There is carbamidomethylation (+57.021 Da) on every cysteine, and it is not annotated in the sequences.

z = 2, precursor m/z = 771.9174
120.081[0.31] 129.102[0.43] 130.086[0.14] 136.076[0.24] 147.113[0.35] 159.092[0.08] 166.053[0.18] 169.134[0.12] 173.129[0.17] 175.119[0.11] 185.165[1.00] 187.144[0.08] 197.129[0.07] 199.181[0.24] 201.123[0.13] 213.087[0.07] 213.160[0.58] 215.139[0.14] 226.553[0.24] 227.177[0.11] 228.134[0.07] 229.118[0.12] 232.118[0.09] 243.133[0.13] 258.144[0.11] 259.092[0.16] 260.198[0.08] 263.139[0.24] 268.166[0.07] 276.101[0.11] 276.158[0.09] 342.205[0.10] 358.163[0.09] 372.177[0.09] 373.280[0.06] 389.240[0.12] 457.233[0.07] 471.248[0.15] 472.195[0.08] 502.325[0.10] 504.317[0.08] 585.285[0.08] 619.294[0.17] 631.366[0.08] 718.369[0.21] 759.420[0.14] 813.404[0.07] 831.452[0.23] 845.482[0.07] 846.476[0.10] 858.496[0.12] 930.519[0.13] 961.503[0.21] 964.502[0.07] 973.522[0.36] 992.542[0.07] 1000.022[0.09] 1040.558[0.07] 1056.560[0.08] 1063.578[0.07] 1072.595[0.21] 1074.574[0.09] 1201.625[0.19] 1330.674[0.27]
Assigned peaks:
ion	m/z
y1 +K	147.11
y2 +E	276.16
y3 +I	389.24
y4 +I	502.33
y5 +E	631.37
y6 +Q	759.42
y7 +V	858.50
y8 +D	973.52
y9 +V	1072.60
y10 +E	1201.63
y11 +E	1330.67
b2 +VL	213.16
b3 +E	342.21
b4 +E	471.25
y1-H2O	129.10
y1-NH3	130.09
y2-H2O	258.14
a2	185.17
int II-CO	199.18
int EV-CO	201.12
int LE-CO	215.14
int II	227.18
int VQ	228.13
int EV	229.12
int LE	243.13
int EE	259.09
int EEV	358.16
int LEE	372.18
Sequence: VLEEVDVQEIIEK (99%)
Elemental formula: C68H115N15O25; Calculated mass: 1541.8189 Da; Precursor error: +0.9 ppm; Explained intensity: 57%; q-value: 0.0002; Source protein: Regulatory protein RecX (Ferpe_1648, H9UDW3); Position in protein: 141-153; Protein's organism: Fervidobacterium pennivorans

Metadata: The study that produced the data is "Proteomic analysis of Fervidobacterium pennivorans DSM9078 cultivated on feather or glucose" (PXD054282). The biological material was derived from Fervidobacterium pennivorans DSM 9078. Sample conditions: strain: DSM 9078; genome: CP003260. Protease used: trypsin. Instrument for these spectra: Orbitrap Exploris 480.